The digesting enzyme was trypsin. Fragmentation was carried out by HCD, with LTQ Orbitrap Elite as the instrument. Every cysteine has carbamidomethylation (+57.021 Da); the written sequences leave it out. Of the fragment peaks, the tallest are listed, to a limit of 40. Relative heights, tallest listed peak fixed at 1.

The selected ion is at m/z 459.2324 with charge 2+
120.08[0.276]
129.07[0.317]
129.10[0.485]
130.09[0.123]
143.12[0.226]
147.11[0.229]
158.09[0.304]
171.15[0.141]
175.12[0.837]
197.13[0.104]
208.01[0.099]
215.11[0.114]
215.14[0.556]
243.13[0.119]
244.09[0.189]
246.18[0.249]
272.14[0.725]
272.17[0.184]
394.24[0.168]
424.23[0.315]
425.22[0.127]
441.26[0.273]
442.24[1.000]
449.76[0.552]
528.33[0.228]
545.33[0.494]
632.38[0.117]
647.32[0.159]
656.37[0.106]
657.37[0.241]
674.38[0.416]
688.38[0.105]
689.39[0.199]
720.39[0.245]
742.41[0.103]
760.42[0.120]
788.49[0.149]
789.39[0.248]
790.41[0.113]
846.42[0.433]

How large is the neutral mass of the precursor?
In daltons, 916.450, from (m/z − 1.00728) × 2.

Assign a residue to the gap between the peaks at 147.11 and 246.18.
The spacing comes out at 99.07. That corresponds to valine (V), residue mass 99.07.

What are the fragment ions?
  147.11 y1+
  246.18 y2+
  545.33 y5+
  846.42 y8+
  129.07 b2+
  244.09 b3+
  129.10 y1-H2O+
  130.09 y1-NH3+
  656.37 y6-H2O+

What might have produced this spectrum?
  AGDEGLEVK (prob. 99%)

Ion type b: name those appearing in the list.
b2 and b3.